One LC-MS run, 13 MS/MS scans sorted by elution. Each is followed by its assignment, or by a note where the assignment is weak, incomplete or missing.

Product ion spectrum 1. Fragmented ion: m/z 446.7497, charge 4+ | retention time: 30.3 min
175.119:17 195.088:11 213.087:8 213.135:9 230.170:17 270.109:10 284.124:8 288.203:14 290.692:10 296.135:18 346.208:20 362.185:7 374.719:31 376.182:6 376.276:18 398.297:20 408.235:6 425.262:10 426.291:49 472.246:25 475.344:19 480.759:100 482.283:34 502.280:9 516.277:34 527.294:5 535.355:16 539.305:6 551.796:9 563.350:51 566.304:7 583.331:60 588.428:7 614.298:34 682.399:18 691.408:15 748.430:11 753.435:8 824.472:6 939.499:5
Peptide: (+229.16)-PVHQGPDAAVTGHIR - very strong, 99%
Fragment matches: 175.12 -> y1; 195.09 -> GH internal; 213.09 -> PD internal; 213.14 -> y3++; 230.17 -> tag ion; 270.11 -> GPD internal; 284.12 -> PDA internal; 288.20 -> y2; 296.14 -> TGH internal; 346.21 -> b4++; 374.72 -> b5++; 398.30 -> a2; 408.24 -> y3-NH3; 425.26 -> y3; 426.29 -> b2; 472.25 -> b7-NH3++; 480.76 -> b7++; 482.28 -> y4; 516.28 -> b8++; 535.36 -> a3; 551.80 -> b9++; 563.35 -> b3; 566.30 -> y5-NH3; 583.33 -> y5; 682.40 -> y6; 691.41 -> b4; 748.43 -> b5; 753.44 -> y7; 824.47 -> y8; 939.50 -> y9

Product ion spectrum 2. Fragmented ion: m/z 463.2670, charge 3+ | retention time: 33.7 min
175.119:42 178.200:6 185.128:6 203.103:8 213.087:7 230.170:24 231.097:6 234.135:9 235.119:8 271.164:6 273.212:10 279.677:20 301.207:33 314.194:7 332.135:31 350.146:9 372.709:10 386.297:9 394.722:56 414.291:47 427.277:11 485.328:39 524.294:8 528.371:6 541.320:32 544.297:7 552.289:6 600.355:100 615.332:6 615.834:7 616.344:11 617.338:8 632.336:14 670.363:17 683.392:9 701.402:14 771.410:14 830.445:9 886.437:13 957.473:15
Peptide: (+229.16)-ALAN(+0.98)QFLAPGR - weak, 45%; or (+229.16)-ALEGELQRSR - very weak, 10%
Fragment matches, assuming the first: 175.12 -> y1; 185.13 -> LA internal; 230.17 -> tag ion; 273.21 -> a1; 301.21 -> b1; 386.30 -> a2; 394.72 -> y7++; 414.29 -> b2; 485.33 -> b3; 544.30 -> y10++; 600.36 -> b4; 771.41 -> y7-NH3; 886.44 -> y8-NH3; 957.47 -> y9-NH3

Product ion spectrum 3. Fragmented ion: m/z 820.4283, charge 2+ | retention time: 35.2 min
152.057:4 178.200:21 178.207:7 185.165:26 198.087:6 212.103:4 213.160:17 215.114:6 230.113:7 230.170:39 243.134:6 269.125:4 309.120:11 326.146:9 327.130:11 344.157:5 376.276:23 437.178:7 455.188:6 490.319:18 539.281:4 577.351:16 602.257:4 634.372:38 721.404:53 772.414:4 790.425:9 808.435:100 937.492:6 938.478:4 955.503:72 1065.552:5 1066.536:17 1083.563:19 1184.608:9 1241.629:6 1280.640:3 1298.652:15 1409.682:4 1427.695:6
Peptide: VLEGGTQFSSGSNK(+229.16) - very strong, 99%
Fragment matches: 185.17 -> a2; 212.10 -> TQ-H2O internal; 213.16 -> b2; 230.11 -> TQ internal; 230.17 -> tag ion; 243.13 -> LE internal; 344.16 -> GGTQ internal; 376.28 -> y1; 490.32 -> y2; 539.28 -> b6-H2O; 577.35 -> y3; 634.37 -> y4; 721.40 -> y5; 790.43 -> y6-H2O; 808.44 -> y6; 937.49 -> y7-H2O; 938.48 -> y7-NH3; 955.50 -> y7; 1065.55 -> y8-H2O; 1066.54 -> y8-NH3; 1083.56 -> y8; 1184.61 -> y9; 1241.63 -> y10; 1280.64 -> y11-H2O; 1298.65 -> y11; 1409.68 -> y12-H2O; 1427.70 -> y12

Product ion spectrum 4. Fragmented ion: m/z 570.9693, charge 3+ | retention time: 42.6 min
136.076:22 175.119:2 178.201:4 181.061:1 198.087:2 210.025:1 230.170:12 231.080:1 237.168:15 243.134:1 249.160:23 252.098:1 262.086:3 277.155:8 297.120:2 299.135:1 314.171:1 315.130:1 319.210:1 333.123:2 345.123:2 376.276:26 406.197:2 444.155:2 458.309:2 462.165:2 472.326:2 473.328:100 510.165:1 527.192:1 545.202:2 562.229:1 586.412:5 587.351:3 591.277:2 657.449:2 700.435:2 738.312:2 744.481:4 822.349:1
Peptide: YLEANM(+15.99)TQSALPK(+229.16) - very strong, 99%
Fragment matches: 136.08 -> imm Y; 230.17 -> tag ion; 237.17 -> y2++; 243.13 -> LE internal; 249.16 -> a2; 262.09 -> NM(+15.99) internal; 277.16 -> b2; 297.12 -> EAN-H2O internal; 314.17 -> LEA internal; 315.13 -> EAN internal; 333.12 -> ANM(+15.99) internal; 376.28 -> y1; 406.20 -> b3; 462.17 -> EANM(+15.99) internal; 473.33 -> y2; 586.41 -> y3; 591.28 -> b5; 657.45 -> y4; 738.31 -> b6; 744.48 -> y5

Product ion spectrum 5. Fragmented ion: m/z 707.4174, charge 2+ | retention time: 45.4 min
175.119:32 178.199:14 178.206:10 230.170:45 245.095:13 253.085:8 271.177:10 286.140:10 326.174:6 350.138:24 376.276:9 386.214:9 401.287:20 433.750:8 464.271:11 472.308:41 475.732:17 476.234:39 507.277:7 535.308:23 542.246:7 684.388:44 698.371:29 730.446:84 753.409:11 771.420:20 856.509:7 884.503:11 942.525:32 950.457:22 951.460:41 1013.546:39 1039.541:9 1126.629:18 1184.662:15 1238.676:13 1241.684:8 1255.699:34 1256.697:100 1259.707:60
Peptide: K(+229.16)NPDSLELIR - strong, 85%; or (+229.16)-KNPDSLELIR - very weak, 5%
Fragment matches, assuming the first: 175.12 -> y1; 230.17 -> tag ion; 271.18 -> y2-NH3; 386.21 -> b5++; 401.29 -> y3; 433.75 -> b6-H2O++; 472.31 -> b2; 507.28 -> b7++; 542.25 -> PDSLE internal; 684.39 -> b4; 730.45 -> y6; 753.41 -> b5-H2O; 771.42 -> b5; 856.51 -> a6; 884.50 -> b6; 942.53 -> y8; 1013.55 -> b7; 1039.54 -> y9-NH3; 1126.63 -> b8

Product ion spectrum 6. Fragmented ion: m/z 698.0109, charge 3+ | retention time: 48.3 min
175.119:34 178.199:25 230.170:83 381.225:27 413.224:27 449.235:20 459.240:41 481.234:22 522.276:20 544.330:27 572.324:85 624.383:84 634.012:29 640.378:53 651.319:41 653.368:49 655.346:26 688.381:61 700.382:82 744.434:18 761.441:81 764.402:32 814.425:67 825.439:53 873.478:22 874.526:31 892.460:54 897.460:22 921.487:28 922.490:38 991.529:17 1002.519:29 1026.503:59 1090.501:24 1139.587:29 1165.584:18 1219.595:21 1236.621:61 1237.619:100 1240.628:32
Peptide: (+229.16)-DGGLQNM(+15.99)ELHGM(+31.99)IMLR - very weak, 20%; or (+229.16)-DGGLQNM(+15.99)ELHGMIM(+31.99)LR - very weak, 20%
Fragment matches, assuming the first: 175.12 -> y1; 230.17 -> tag ion; 459.24 -> b3; 544.33 -> a4; 572.32 -> b4; 700.38 -> b5; 814.43 -> b6; 897.46 -> b7-CH4SO; 1002.52 -> y8; 1026.50 -> b8-CH4SO; 1090.50 -> b8; 1139.59 -> b9-CH4SO

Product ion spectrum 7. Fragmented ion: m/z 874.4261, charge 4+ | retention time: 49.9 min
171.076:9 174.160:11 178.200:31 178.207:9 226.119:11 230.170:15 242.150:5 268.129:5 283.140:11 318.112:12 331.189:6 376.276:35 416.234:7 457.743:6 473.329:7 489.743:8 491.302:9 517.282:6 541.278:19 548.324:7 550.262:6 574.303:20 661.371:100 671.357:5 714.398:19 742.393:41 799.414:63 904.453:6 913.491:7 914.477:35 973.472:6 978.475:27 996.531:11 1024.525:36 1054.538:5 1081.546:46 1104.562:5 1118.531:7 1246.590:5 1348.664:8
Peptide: (+229.16)-GETGPAGPQGP(+15.99)PGPQGPSGLSIQGM(+15.99)P(+15.99)GM(+15.99)P(+15.99)GDK(+229.16) - very weak, 25%; or (+229.16)-GETGPAGPQGPP(+15.99)GPQGP(+15.99)SGLSIQGMP(+15.99)GM(+15.99)P(+15.99)GDK(+229.16) - very weak, 5%
Fragment matches, assuming the first: 171.08 -> GP(+15.99) internal; 226.12 -> PQ internal; 230.17 -> tag ion; 242.15 -> IQ internal; 268.13 -> GP(+15.99)P internal; 283.14 -> GPQ internal; 318.11 -> GM(+15.99)P(+15.99) internal; 331.19 -> y4++; 376.28 -> y1; 416.23 -> b2; 457.74 -> y7-CH4SO++; 489.74 -> y7++; 491.30 -> y2; 517.28 -> b3; 548.32 -> y3; 550.26 -> PQGP(+15.99)PG internal; 574.30 -> b4; 661.37 -> y4; 671.36 -> b5; 714.40 -> a6; 742.39 -> b6; 799.41 -> b7; 914.48 -> y7-CH4SO; 978.48 -> y7; 996.53 -> a9; 1024.53 -> b9; 1081.55 -> b10; 1118.53 -> y9-CH4SO; 1246.59 -> y10-CH4SO; 1348.66 -> b13

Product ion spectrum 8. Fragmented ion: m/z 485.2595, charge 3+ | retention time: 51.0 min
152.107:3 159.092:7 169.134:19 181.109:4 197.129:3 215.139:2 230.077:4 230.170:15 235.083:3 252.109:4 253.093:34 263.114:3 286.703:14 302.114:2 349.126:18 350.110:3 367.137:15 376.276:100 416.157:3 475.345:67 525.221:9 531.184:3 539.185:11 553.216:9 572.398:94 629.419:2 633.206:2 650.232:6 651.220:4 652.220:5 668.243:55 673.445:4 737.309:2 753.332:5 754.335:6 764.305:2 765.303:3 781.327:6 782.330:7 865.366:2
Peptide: HDNWDLTPVK(+229.16) - very strong, 99%
Fragment matches: 159.09 -> imm W; 169.13 -> PV-CO internal; 197.13 -> PV internal; 215.14 -> LT internal; 230.08 -> DN internal; 230.17 -> tag ion; 235.08 -> b2-H2O; 253.09 -> b2; 286.70 -> y3++; 302.11 -> WD internal; 349.13 -> b3-H2O; 350.11 -> b3-NH3; 367.14 -> b3; 376.28 -> y1; 416.16 -> DNW internal; 475.35 -> y2; 525.22 -> a4; 531.18 -> DNWD internal; 553.22 -> b4; 572.40 -> y3; 650.23 -> b5-H2O; 651.22 -> b5-NH3; 668.24 -> b5; 673.45 -> y4; 753.33 -> a6; 764.31 -> b6-NH3; 781.33 -> b6

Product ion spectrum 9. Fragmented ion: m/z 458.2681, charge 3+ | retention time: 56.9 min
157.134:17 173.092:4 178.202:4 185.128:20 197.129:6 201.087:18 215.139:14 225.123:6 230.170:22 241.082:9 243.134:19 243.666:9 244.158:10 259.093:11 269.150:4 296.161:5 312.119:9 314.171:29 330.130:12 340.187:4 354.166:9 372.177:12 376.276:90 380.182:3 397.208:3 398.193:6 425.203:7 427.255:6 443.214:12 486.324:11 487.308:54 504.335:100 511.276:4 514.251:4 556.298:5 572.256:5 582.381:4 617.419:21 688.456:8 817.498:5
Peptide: LAELEEALQK(+229.16) - very strong, 99%
Fragment matches: 157.13 -> a2; 173.09 -> AE-CO internal; 185.13 -> b2; 201.09 -> AE internal; 215.14 -> EL-CO internal; 225.12 -> EL-H2O internal; 230.17 -> tag ion; 241.08 -> EE-H2O internal; 243.13 -> EL internal; 244.16 -> y2-NH3++; 259.09 -> EE internal; 296.16 -> b3-H2O; 312.12 -> EEA-H2O internal; 314.17 -> b3; 330.13 -> EEA internal; 354.17 -> ELE-H2O internal; 372.18 -> ELE internal; 376.28 -> y1; 427.26 -> b4; 443.21 -> AELE internal; 486.32 -> y2-H2O; 487.31 -> y2-NH3; 504.34 -> y2; 556.30 -> b5; 617.42 -> y3; 688.46 -> y4; 817.50 -> y5

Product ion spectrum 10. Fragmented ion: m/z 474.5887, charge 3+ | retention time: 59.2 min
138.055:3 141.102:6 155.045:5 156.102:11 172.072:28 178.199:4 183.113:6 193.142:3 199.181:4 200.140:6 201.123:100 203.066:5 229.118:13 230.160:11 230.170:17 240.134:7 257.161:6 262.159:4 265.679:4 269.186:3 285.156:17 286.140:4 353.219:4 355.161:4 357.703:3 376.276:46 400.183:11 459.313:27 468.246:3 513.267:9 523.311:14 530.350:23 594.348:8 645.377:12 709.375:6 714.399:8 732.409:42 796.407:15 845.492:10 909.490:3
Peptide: DIGNIISDAM(+15.99)K(+229.16) - very strong, 99%
Fragment matches: 172.07 -> GN internal; 201.12 -> a2; 203.07 -> SD internal; 229.12 -> b2; 230.16 -> y2-CH4SO++; 230.17 -> tag ion; 262.16 -> y2++; 285.16 -> IGN internal; 286.14 -> b3; 376.28 -> y1; 400.18 -> b4; 459.31 -> y2-CH4SO; 513.27 -> b5; 523.31 -> y2; 530.35 -> y3-CH4SO; 594.35 -> y3; 645.38 -> y4-CH4SO; 709.38 -> y4; 732.41 -> y5-CH4SO; 796.41 -> y5; 845.49 -> y6-CH4SO; 909.49 -> y6

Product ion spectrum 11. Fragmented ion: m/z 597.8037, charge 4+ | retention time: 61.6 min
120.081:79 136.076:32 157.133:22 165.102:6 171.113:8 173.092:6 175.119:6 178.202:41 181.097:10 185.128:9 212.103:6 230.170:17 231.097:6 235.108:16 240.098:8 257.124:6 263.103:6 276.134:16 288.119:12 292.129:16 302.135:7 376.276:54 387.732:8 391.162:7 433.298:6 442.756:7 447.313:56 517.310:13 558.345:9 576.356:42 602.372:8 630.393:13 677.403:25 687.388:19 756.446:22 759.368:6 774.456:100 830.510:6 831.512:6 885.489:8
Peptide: ALYQTEAFTADFQQPTEAK(+229.16) - strong, 90%
Fragment matches: 120.08 -> imm F; 136.08 -> imm Y; 157.13 -> a2; 173.09 -> TA internal; 185.13 -> b2; 230.17 -> tag ion; 231.10 -> TE internal; 235.11 -> DF-CO internal; 257.12 -> QQ internal; 263.10 -> DF internal; 276.13 -> FQ internal; 288.12 -> TAD internal; 292.13 -> YQ internal; 302.14 -> TEA internal; 376.28 -> y1; 387.73 -> y5++; 391.16 -> DFQ internal; 442.76 -> y6-H2O++; 447.31 -> y2; 558.35 -> y3-H2O; 576.36 -> y3; 677.40 -> y4; 756.45 -> y5-H2O; 759.37 -> b7-H2O; 774.46 -> y5; 885.49 -> y6-NH3

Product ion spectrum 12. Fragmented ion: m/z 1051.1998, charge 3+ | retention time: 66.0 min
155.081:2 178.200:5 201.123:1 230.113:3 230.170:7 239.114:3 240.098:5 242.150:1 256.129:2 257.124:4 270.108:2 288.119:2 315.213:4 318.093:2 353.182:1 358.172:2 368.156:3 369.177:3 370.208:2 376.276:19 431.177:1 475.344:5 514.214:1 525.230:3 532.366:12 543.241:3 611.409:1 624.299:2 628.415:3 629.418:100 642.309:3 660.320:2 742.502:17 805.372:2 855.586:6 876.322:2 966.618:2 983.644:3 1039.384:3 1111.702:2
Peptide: SSVGETVYGGSDELSDDITQQQLLPGVK(+229.16) - strong, 90%
Fragment matches: 155.08 -> PG internal; 201.12 -> TV internal; 230.11 -> TQ internal; 230.17 -> tag ion; 242.15 -> QL internal; 256.13 -> b3-H2O; 257.12 -> QQ internal; 270.11 -> GET-H2O internal; 288.12 -> GET internal; 315.21 -> y4++; 318.09 -> SDD internal; 358.17 -> TQQ internal; 370.21 -> QQL internal; 376.28 -> y1; 431.18 -> LSDD internal; 475.34 -> y2; 532.37 -> y3; 543.24 -> b6-H2O; 611.41 -> y4-H2O; 629.42 -> y4; 642.31 -> b7-H2O; 660.32 -> b7; 742.50 -> y5; 805.37 -> b8-H2O; 855.59 -> y6; 966.62 -> y7-NH3; 983.64 -> y7; 1111.70 -> y8

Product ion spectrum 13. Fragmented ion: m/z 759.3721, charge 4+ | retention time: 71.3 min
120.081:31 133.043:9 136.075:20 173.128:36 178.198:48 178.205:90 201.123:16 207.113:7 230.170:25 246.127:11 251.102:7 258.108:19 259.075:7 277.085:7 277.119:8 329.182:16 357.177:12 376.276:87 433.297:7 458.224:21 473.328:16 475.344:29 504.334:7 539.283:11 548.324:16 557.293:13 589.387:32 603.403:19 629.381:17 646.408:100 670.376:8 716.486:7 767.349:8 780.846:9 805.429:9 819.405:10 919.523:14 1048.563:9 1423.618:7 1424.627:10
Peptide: SIQEVLVEM(+15.99)TDGGVDYSFEC(+57.02)IGNVK(+229.16) - strong, 90%
Fragment matches: 120.08 -> imm F; 133.04 -> imm C(cam); 136.08 -> imm Y; 173.13 -> a2; 201.12 -> b2; 230.17 -> tag ion; 251.10 -> YS internal; 258.11 -> QE internal; 259.08 -> EM(+15.99)-H2O internal; 277.09 -> EM(+15.99) internal; 277.12 -> FE internal; 329.18 -> b3; 357.18 -> QEV internal; 376.28 -> y1; 458.22 -> b4; 475.34 -> y2; 539.28 -> b5-H2O; 557.29 -> b5; 589.39 -> y3; 629.38 -> y4-NH3; 646.41 -> y4; 670.38 -> b6; 919.52 -> y6; 1048.56 -> y7

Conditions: Sample species: Mus musculus. Enzyme: trypsin. Tandem mass spectra were obtained on Orbitrap Fusion Lumos by means of HCD fragmentation.